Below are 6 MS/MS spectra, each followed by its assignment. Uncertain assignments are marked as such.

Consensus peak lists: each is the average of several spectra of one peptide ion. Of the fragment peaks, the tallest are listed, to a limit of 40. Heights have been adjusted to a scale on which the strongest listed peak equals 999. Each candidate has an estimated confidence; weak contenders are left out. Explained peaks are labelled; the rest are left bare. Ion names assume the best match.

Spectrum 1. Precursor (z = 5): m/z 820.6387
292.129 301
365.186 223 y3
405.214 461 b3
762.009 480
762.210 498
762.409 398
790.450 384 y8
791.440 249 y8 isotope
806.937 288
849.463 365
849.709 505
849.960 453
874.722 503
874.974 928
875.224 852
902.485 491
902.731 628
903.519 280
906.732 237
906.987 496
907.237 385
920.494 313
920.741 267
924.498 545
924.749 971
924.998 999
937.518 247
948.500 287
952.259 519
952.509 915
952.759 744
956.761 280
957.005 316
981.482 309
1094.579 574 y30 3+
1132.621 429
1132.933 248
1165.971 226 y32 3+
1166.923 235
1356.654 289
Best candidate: LYQAQTLSQQESHQLFSAVVRGELKPEQLAAALVSMK
How sure: toss-up
Other contenders: none close

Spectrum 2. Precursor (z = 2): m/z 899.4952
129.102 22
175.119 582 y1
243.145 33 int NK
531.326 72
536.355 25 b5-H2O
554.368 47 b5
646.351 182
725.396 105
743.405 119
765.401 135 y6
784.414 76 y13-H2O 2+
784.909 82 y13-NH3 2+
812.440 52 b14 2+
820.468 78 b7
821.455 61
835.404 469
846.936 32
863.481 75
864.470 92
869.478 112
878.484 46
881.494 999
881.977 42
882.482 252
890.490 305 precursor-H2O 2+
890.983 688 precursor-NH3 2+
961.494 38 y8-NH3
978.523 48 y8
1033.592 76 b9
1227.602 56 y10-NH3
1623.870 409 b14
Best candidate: LVNKVHEGRPHIQDR
How sure: very likely
Other contenders: none close
Mods: none
Monoisotopic mass: 1796.9758 Da
Source protein: Carbamoyl phosphate synthase large chain (carB, P00968)
Residues whose order the peaks leave open: L1-V5, H6-E7, G8-R9, P10-D14

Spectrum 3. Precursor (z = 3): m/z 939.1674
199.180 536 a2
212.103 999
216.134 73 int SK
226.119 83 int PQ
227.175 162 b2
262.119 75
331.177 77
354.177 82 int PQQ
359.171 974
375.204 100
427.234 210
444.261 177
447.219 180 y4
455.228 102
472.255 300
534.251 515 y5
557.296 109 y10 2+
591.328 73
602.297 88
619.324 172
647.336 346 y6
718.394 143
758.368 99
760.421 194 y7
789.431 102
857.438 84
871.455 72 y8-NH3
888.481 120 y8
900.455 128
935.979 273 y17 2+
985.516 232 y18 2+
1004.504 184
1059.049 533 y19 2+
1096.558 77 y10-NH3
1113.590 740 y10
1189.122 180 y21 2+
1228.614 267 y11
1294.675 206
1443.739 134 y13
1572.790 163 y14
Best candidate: LLPN(+0.98)FIFVANIESKDPQQIISGNEK
How sure: near certain
Other contenders: none close
Mods: deamidation on N4
Monoisotopic mass: 2814.4804 Da
Source protein: Glycine--tRNA ligase beta subunit (glyS, P00961)
Residues whose order the peaks leave open: P3-N4, F5-I6, A9-I11, S13-K14, P16-Q17, G22-K25

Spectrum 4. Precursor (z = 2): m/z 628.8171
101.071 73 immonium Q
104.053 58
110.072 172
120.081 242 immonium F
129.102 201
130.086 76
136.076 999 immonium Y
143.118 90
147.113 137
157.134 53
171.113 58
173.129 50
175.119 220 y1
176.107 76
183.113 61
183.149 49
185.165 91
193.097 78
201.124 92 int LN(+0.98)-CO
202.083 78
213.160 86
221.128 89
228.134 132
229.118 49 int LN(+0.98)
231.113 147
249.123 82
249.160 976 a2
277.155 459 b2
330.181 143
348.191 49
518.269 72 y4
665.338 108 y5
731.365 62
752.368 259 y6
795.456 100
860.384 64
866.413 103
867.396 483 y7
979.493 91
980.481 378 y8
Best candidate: LYLN(+0.98)SFNQTR
How sure: near certain
Other contenders: none close
Mods: deamidation on N4
Monoisotopic mass: 1255.6197 Da
Source protein: NADPH-dependent 7-cyano-7-deazaguanine reductase (queF, Q46920)
Residues whose order the peaks leave open: L1-Y2, N7-T9

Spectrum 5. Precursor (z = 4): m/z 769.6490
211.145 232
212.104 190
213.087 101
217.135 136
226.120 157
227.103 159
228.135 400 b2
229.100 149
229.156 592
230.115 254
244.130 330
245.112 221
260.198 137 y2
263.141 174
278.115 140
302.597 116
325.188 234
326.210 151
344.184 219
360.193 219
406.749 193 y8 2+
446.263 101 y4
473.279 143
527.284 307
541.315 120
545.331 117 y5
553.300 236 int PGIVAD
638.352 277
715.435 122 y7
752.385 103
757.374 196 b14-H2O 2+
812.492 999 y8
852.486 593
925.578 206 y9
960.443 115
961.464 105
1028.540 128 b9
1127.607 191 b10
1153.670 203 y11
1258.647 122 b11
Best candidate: LNVTLTRDDVMGESLYN(+0.98)PMLPGIVADLK
How sure: very likely
Other contenders: none close
Mods: deamidation on N17
Monoisotopic mass: 3074.5668 Da
Source protein: Arginine--tRNA ligase (argS, P11875)
Residues whose order the peaks leave open: L1-N2, V3-D9, G12-N17, P18-M19, G22-I23, A25-D26, L27-K28

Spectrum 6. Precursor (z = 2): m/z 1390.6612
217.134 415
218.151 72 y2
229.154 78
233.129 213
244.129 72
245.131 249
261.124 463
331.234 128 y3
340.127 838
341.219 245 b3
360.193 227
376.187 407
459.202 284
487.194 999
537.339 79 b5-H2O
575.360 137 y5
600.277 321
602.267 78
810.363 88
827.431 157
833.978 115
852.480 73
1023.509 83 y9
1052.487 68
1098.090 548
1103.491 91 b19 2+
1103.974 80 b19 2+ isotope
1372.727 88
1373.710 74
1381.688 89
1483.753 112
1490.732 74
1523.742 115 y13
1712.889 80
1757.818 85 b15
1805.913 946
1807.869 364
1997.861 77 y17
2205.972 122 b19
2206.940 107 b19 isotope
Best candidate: LVQLTIDDEDDQRTDAMMDMLLAK
How sure: very likely
Other contenders: none close
Mods: none
Monoisotopic mass: 2779.3078 Da
Source protein: DNA topoisomerase 4 subunit B (parE, P20083)
Residues whose order the peaks leave open: L1-Q3, L4-D7, D8-D11, Q12-D15, A16-D19, M20-L21, A23-K24

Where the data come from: The sample analysed here came from Escherichia coli. The method of fragmentation was HCD.